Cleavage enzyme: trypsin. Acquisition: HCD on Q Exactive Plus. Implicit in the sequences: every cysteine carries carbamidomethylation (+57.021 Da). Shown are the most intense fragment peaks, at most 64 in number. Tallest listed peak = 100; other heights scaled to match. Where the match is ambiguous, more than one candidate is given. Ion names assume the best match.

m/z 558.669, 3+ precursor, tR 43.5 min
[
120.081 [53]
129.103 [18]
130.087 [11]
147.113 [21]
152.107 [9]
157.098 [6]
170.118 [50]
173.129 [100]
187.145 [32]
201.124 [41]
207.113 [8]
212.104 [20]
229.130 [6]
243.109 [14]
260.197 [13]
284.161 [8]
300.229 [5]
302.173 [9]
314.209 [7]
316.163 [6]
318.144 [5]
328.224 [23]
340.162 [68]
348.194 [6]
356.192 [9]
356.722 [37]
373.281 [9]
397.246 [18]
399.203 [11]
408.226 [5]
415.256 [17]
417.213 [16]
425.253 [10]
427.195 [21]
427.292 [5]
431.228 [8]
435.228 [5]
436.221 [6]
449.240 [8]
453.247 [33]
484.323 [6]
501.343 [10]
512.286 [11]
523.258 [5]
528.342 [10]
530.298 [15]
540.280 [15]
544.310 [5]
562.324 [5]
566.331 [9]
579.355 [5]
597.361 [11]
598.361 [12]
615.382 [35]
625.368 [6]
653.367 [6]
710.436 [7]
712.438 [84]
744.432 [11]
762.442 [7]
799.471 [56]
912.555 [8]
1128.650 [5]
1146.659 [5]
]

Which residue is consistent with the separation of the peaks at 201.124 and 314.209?
The spacing comes out at 113.085. That corresponds to leucine or isoleucine (L/I), residue mass 113.084.

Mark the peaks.
imm. F 120.081
y1-H2O 129.103
y1-NH3 130.087
y1 147.113
a2 173.129
y3(2+) 187.145
b2 201.124
internal PN 212.104
internal NQ 243.109
y2 260.197
internal K[+86.0368]S-H2O 284.161
internal LK[+86.0368]-CO 300.229
internal K[+86.0368]S 302.173
b3 314.209
internal LK[+86.0368] 328.224
internal PNQ 340.162
internal SFL 348.194
internal NQI 356.192
y6(2+) 356.722
y3 373.281
internal LK[+86.0368]S-H2O 397.246
internal LK[+86.0368]S 415.256
internal SPNQ 427.195
internal VLK[+86.0368] 427.292
internal K[+86.0368]SF-H2O 431.228
internal SFLS 435.228
internal K[+86.0368]SF 449.240
internal PNQI 453.247
y4 501.343
b4 528.342
internal LK[+86.0368]SF 562.324
internal PNQIL 566.331
b5-H2O 597.361
y5-NH3 598.361
y6 712.438
b6-H2O 744.432
b6 762.442
y7 799.471
y8 912.555
y10-H2O 1128.650
y10 1146.659

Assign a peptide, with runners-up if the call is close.
* TVLK[+86.0368]SFLSPNQILK [0.90]